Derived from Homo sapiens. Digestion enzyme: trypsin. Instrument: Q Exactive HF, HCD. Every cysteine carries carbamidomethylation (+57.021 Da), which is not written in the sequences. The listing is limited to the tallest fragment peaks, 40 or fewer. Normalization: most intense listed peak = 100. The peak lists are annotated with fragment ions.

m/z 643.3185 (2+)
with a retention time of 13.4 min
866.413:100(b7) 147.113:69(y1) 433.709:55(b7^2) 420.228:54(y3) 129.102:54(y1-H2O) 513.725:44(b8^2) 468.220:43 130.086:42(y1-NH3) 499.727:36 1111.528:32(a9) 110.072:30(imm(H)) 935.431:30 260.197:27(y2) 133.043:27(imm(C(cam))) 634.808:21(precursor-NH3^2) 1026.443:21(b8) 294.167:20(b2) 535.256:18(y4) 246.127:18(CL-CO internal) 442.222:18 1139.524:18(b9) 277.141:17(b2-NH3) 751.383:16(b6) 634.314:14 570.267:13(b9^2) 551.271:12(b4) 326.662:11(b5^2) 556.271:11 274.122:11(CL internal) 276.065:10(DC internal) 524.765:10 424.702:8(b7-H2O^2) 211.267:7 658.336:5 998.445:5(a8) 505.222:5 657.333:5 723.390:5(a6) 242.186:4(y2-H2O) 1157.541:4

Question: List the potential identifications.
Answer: HRQETVDCLK
P(correct): 0.99

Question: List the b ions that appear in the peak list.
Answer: b2, b4, b5, b6, b7, b8 and b9.